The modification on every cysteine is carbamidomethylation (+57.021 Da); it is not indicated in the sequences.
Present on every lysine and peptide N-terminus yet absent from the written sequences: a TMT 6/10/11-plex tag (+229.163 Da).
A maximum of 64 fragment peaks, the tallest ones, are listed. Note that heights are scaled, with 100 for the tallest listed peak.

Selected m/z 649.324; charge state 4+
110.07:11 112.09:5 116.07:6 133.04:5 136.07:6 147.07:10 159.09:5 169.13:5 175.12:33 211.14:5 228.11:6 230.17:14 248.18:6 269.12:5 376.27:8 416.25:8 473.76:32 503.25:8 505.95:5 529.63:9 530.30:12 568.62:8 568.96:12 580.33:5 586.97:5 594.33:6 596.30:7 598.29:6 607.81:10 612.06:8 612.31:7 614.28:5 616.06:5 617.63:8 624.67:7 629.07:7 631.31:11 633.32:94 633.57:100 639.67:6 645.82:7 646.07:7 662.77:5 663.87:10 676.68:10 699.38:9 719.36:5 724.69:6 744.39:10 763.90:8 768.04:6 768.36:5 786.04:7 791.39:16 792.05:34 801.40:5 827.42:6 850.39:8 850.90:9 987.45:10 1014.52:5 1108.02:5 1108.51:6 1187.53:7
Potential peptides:
  EKDDIQRAECM[Oxidation]LQQAER | 99%
PTMs: oxidation on M11
Formula: C100[13C]8H182N30[15N]2O37S2
Share of listed intensity explained: 58%
Backbone bonds with an ion: 9 of 16
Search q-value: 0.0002
Source protein: Plastin-2 (Lcp1, Q61233)
Position in protein: 327-343
Observed mass: 2593.267 Da
Order taken from the database: E1-D3, R7-C10, Q14-E16
Peak labels: 633.57 precursor-64(4+) isotope | 633.32 precursor-64(4+) | 175.12 y(1) | 473.76 b(4)(2+) | 230.17 whole tag | 568.96 b(10)(3+) isotope | 530.30 b(5)(2+) | 631.31 y(5) | 744.39 y(6) | 663.87 b(7)-17(2+) | 987.45 y(8)-64 | 699.38 b(8)-17(2+) | 503.25 y(4) | 763.90 b(9)-17(2+) | 568.62 b(10)(3+) | 617.63 b(11)(3+) | 416.25 b(3)(2+) | 1187.53 y(10)-64 | 827.42 y(7)-64 | 594.33 b(6)(2+) | 614.28 y(5)-17 | 112.09 imm(R-17) | 133.04 imm(C(cam))

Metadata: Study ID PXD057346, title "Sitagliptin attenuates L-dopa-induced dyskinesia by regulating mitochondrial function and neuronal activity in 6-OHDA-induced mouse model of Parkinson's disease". Species: Mus musculus. Conditions of this sample: run type: fraction series; material: striatum; mixed conditions: vehicle + L-dopa and sitagliptin + L-dopa; fraction: fraction 09. The protein sample was treated with trypsin for digestion. Peptides were fragmented with HCD and the spectra were recorded on Orbitrap Exploris 240.